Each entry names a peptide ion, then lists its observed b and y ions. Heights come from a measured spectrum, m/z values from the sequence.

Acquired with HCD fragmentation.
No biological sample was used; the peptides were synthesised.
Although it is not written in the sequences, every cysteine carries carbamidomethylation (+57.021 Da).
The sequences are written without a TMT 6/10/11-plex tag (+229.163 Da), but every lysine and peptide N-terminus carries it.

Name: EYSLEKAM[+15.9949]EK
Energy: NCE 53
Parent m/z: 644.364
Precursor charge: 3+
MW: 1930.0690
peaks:
359.21|100 b1
376.28|38 y1
505.32|15 y2
522.28|43 b2
604.85|3 b6^2
605.35|4 y6^2
609.31|60 b3
722.39|21 b4
723.39|7 y4
851.43|18 b5
END

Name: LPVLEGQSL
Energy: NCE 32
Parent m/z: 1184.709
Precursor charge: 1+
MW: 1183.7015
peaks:
219.13|1 y2
343.25|100 b1
347.19|1 y3
404.21|1 y4
440.31|13 b2
533.26|3 y5
539.38|46 b3
646.34|5 y6
652.46|33 b4
781.50|34 b5
838.52|12 b6
842.46|23 y8
966.58|15 b7
1053.61|7 b8
END

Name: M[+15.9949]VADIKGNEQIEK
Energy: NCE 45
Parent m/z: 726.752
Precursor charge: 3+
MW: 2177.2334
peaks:
376.28|100 y1
377.21|23 b1
476.27|5 b2
505.32|79 y2
618.40|43 y3
662.34|9 b4
702.42|16 y8^2
746.46|30 y4
758.96|30 y9^2
775.42|3 b5
816.47|7 y10^2
851.99|7 y11^2
875.50|17 y5
901.52|6 y12^2
989.55|13 y6
1046.57|51 y7
1403.83|5 y8
1802.97|4 b12
END

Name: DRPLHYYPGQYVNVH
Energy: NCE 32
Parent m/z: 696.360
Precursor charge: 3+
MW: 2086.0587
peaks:
156.08|100 y1
255.15|17 y2
345.20|5 b1
369.19|10 y3
424.75|9 b5^2
457.23|3 y8^2
468.26|3 y4
501.30|2 b2
506.28|17 b6^2
587.81|28 b7^2
631.32|2 y5
636.34|3 b8^2
664.85|13 b9^2
711.44|2 b4
728.88|73 b10^2
759.38|2 y6
810.41|45 b11^2
816.40|2 y7
848.49|3 b5
859.95|19 b12^2
913.45|7 y8
916.97|50 b13^2
966.50|12 b14^2
1011.56|3 b6
1076.52|1 y9
1174.62|10 b7
1328.69|1 b9
END

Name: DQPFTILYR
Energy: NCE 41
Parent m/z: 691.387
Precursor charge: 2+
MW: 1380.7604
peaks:
175.12|83 y1
338.18|14 y2
345.20|100 b1
451.27|12 y3
473.26|99 b2
564.35|9 y4
570.31|12 b3
665.40|9 y5
717.38|29 b4
812.47|7 y6
818.42|59 b5
909.52|32 y7
931.51|18 b6
1037.58|42 y8
1044.59|8 b7
END

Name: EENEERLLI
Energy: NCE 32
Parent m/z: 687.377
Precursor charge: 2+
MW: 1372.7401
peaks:
245.19|22 y2
359.21|33 b1
488.26|33 b2
508.75|100 b6^2
514.37|33 y4
565.29|44 b7^2
602.30|22 b3
621.83|78 b8^2
643.41|78 y5
731.34|89 b4
860.38|22 b5
886.50|22 y7
1015.54|22 y8
END

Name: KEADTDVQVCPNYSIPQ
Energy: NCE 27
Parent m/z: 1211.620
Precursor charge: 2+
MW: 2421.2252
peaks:
147.08|7 y1
244.13|100 y2
357.21|6 y3
673.37|4 b8^2
722.91|8 b9^2
802.92|58 b10^2
818.40|9 y7
902.53|12 b4
908.47|35 b12^2
978.43|5 y8
990.00|59 b13^2
1033.52|78 b14^2
1090.06|92 b15^2
1118.61|14 b6
1138.59|6 b16^2
1217.68|12 b7
1345.74|14 b8
1444.80|33 b9
1604.84|16 b10
END

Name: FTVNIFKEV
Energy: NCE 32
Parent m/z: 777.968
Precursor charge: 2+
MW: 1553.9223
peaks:
377.24|62 b1
478.29|43 b2
577.35|29 b3
604.39|23 y3
654.91|56 b7^2
691.40|39 b4
719.43|100 b8^2
751.46|52 y4
804.48|34 b5
864.54|10 y5
951.55|19 b6
978.58|44 y6
1077.65|21 y7
1178.70|36 y8
END

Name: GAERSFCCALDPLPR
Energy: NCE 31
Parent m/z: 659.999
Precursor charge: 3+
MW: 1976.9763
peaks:
175.12|2 y1
272.17|2 y2
482.31|61 y4
599.27|1 b8^2
634.79|2 b9^2
691.33|2 b10^2
748.84|100 b11^2
797.37|1 b12^2
853.91|2 b13^2
END